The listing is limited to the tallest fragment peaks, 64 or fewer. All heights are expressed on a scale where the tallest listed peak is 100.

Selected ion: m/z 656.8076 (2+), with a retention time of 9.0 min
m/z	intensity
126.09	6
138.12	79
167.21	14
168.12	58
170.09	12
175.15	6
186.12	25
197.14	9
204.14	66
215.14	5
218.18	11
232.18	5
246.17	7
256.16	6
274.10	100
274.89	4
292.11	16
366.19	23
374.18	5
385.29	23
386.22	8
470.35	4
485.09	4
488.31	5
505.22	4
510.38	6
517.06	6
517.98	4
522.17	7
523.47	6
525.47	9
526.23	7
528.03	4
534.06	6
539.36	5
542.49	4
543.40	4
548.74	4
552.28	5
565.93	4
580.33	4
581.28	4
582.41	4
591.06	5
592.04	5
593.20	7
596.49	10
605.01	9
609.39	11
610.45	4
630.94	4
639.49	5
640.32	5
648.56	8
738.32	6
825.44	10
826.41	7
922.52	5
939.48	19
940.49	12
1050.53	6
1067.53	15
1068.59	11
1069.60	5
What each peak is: 175.15 y1, 385.29 y3, 609.39 y5, 738.32 y6, 825.44 y7, 939.48 y8, 1067.53 y9, 246.17 b2, 374.18 b3, 488.31 b4, 922.52 y8-NH3, 1050.53 y9-NH3, 525.47 y9-H2O(2+), 218.18 a2, 386.22 y3+i, 610.45 y5+i, 826.41 y7+i, 940.49 y8+i, 1068.59 y9+i
Peptide matches: {"NMQNSESHPLR": "confident, 99%"}
PTMs: none; Molecular formula: C52H85N19O19S; Calculated mass: 1311.5990 Da; Error: +1.3 ppm; Intensity explained: 23%; Backbone bonds with an ion: 7 of 10; From protein: Receptor-type tyrosine-protein phosphatase eta (Ptprj, Q64455); Protein positions: 1087-1097; Protein's organism: Mus musculus

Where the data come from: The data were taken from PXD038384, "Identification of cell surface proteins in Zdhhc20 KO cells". The biological material was derived from Mus musculus. Recorded for this sample: material: pancreatic cancer cells; genotype: wild type (parental); extract: cell surface biotinylation enrichment. The digest was prepared with trypsin. The instrument was Orbitrap Fusion Lumos, and the fragmentation method was HCD. Fragment masses are of low resolution, good to about 0.5 m/z.